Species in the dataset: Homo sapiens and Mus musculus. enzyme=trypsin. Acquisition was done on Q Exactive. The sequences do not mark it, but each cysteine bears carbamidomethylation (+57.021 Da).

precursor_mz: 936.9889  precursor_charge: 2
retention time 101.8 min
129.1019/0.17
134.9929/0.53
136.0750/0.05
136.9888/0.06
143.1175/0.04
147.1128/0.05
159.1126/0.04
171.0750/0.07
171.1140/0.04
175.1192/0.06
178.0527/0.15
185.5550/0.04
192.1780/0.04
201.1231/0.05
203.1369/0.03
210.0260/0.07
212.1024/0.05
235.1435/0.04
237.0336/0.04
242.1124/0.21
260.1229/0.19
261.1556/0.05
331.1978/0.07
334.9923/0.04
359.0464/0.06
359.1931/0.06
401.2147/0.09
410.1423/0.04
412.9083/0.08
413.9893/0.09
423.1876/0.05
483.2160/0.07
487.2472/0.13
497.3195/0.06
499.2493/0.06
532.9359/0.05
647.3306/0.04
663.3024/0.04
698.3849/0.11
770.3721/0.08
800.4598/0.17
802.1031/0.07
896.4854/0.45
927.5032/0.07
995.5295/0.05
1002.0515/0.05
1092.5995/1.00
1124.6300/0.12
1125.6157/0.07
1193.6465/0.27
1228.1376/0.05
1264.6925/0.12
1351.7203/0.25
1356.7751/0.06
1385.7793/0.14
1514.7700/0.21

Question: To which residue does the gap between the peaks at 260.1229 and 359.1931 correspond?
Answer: Delta = 99.0702; match: valine (V) (residue mass 99.0684).

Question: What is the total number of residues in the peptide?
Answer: 18 residues long.

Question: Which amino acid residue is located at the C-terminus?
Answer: That is arginine (R).

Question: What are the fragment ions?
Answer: y1 at 175.1192, y3 at 401.2147, y6 at 698.3849, y8 at 896.4854, y10 at 1092.5995, y11 at 1193.6465, y12 at 1264.6925, y13 at 1351.7203, y14 at 1514.7700, b3 at 260.1229, b4 at 359.1931, b2-H2O at 171.0750, b3-H2O at 242.1124, a4 at 331.1978, int. AV-CO at 143.1175, int. AV at 171.1140, int. SL at 201.1231, int. YSAT at 423.1876, immonium Y at 136.0750

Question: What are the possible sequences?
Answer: STAVYSATPVPTPSLPER
Probability correct: 99%

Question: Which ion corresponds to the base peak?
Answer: The ion observed at m/z 1092.5995 is y10. It represents the last 10 residues (PVPTPSLPER), charge 1+.

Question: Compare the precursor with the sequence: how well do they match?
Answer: The computed m/z is 936.9887; the error is therefore +0.2 ppm.

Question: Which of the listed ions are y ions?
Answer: y1, y3, y6, y8, y10, y11, y12, y13 and y14.